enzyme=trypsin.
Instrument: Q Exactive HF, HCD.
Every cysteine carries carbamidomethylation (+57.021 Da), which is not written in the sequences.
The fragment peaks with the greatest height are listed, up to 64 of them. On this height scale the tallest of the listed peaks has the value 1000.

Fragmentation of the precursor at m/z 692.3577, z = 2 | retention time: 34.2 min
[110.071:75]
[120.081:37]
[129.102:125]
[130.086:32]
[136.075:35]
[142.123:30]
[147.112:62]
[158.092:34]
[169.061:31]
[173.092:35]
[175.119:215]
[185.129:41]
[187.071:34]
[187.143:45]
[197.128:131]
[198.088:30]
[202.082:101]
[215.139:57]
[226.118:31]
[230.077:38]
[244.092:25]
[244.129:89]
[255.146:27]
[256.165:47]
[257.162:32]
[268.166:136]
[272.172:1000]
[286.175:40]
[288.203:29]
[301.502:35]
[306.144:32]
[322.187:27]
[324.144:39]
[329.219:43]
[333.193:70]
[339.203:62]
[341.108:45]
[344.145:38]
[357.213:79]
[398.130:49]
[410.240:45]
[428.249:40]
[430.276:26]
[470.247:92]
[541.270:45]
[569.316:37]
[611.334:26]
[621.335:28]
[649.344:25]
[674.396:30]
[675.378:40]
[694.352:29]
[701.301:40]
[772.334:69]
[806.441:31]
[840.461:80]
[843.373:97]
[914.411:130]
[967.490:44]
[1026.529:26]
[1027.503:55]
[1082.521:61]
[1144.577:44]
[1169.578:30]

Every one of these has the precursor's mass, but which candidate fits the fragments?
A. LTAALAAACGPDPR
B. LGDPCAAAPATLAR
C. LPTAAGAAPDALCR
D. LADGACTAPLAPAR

Pick A, LTAALAAACGPDPR. Totals of matched b and y ions: 12 for A, 1 for B, 1 for C and 2 for D.

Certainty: 99%
Fragment assignments:
175.119	y1
272.172	y2
541.270	y5
701.301	y6
772.334	y7
843.373	y8
914.411	y9
1027.503	y10
1169.578	y12
215.139	b2
286.175	b3
357.213	b4
158.092	y1-17
255.146	y2-17
197.128	b2-18
268.166	b3-18
339.203	b4-18
187.143	a2
329.219	a4
173.092	internal-TA
185.129	internal-AL
226.118	internal-TAA-18
244.129	internal-TAA
256.165	internal-AAL
Likely interfering peptide: EGGDGEGTLVHWK [z=2] - y1 147.112, b2 187.071, b3 244.092, y2 333.193, y3 470.247, y4 569.316, y9 1026.529